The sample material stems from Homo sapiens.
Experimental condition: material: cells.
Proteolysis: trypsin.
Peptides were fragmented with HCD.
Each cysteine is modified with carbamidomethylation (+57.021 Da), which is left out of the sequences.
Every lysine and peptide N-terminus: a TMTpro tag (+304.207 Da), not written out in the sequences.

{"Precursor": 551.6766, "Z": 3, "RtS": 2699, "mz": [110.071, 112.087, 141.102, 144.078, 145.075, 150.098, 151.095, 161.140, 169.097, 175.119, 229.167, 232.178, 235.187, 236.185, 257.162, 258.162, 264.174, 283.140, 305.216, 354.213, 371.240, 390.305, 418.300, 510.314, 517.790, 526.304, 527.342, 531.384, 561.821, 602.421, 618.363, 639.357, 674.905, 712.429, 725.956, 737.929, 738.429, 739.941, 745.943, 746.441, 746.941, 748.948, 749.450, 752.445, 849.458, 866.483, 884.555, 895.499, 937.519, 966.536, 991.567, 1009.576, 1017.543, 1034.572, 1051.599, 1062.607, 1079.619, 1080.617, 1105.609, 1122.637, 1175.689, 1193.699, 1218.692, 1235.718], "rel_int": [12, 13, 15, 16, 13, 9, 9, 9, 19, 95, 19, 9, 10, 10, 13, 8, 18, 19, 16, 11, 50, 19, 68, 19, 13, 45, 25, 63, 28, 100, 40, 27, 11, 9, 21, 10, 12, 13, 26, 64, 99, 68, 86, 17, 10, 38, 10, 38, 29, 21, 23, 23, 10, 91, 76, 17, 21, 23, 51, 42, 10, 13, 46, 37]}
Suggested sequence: IIAPANLERPVR 99%
Calculated monoisotopic mass: 1652.0058 Da
Precursor error: +1.3 ppm
Matched intensity: 61%
Cleavages seen: 7 of 11
Measured neutral mass: 1652.008 Da
Order not fixed by the main ion series: P4-N6, L7-E8, P10-V11
Peaks accounted for: 602.42: b3 | 175.12: y1 | 1034.57: y9-NH3 | 1051.60: y9 | 418.30: b1 | 531.38: b2 | 1105.61: y10-NH3 | 371.24: y3 | 1218.69: y11-NH3 | 526.30: y9++ | 1122.64: y10 | 618.36: y11++ | 866.48: y7-NH3 | 1235.72: y11 | 937.52: y8-NH3 | 561.82: y10++ | 639.36: y5-NH3 | 527.34: y4 | 390.31: a1 | 169.10: int(AP) | 283.14: int(PAN) | 510.31: y4-NH3 | 264.17: y4++ | 752.45: y6-NH3 | 305.22: tag ion | 141.10: int(AP-CO) | 112.09: R-NH3 immonium | 517.79: y9-NH3++ | 257.16: y2-NH3 | 354.21: y3-NH3 | 884.56: b6